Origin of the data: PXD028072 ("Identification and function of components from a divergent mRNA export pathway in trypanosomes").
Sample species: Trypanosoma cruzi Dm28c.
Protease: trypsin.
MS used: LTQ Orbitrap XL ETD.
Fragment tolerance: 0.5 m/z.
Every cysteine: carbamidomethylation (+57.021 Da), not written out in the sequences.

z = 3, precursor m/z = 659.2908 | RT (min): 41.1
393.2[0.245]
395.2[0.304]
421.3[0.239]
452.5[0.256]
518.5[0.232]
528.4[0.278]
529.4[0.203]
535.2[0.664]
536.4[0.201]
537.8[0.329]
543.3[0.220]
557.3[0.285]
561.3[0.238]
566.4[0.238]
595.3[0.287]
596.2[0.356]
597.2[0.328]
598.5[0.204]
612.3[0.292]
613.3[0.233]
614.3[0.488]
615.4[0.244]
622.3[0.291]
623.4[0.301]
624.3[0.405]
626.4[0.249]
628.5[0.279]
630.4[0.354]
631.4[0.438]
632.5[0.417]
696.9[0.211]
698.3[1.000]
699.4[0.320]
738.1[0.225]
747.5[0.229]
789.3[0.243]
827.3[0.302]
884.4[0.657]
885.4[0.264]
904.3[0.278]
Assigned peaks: [(421.3, "y3 +FVR"), (535.2, "y4 +N"), (698.3, "y5 +Y"), (827.3, "y6 +E"), (884.4, "y7 +G"), (789.3, "b6"), (395.2, "b6++"), (904.3, "b7 +D"), (537.8, "b9-H2O++"), (566.4, "b10-H2O++"), (699.4, "y5 13C"), (885.4, "y7 13C")]
Sequences that fit: {"CQTHYVDSTGEYNFVR": "high"}
Modifications: only the fixed ones; Explained intensity: 38%; Cleavages seen: 7 of 15; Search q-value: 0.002; Neutral mass: 1974.851 Da; Stretches of unproven order: C1-V6, S8-T9, F14-R16